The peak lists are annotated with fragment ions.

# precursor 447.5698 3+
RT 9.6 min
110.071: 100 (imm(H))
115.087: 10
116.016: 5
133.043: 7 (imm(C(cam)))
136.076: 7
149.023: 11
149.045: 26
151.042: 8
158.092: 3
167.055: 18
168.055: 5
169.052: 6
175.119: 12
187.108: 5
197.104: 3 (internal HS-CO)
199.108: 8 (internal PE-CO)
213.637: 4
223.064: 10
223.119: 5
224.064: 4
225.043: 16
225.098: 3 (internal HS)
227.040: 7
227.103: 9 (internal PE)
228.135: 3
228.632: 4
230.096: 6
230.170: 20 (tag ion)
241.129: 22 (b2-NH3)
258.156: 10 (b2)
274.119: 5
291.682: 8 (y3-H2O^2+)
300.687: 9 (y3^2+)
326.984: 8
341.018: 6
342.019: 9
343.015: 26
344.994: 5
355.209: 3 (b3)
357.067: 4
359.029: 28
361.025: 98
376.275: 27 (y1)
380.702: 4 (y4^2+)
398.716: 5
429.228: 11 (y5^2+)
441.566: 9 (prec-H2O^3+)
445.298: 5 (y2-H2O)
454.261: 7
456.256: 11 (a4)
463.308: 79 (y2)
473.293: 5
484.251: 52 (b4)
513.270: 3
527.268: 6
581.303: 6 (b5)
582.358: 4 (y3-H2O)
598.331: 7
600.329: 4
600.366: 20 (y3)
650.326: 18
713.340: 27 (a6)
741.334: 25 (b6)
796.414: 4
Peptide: TRPEPC(cam)HSK(tmt)
Match confidence: 0.99
Formula: C53[13C]4H94N17[15N]O17S; Calculated monoisotopic mass: 1339.6870 Da; Share of listed intensity explained: 53%; Bonds covered: 7 of 8; From protein: Plasma kallikrein (Klkb1, P26262); Residues: 287-295; Species: Mus musculus; Stretches of unproven order: T1-R2

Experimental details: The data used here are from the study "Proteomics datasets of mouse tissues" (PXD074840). Sample from Mus musculus. Recorded for this sample: strain: C57BL/6N; sex: male and female mixed in TMT set. Enzyme used for proteolysis: trypsin. MS/MS on Orbitrap Exploris 240, fragmentation by HCD.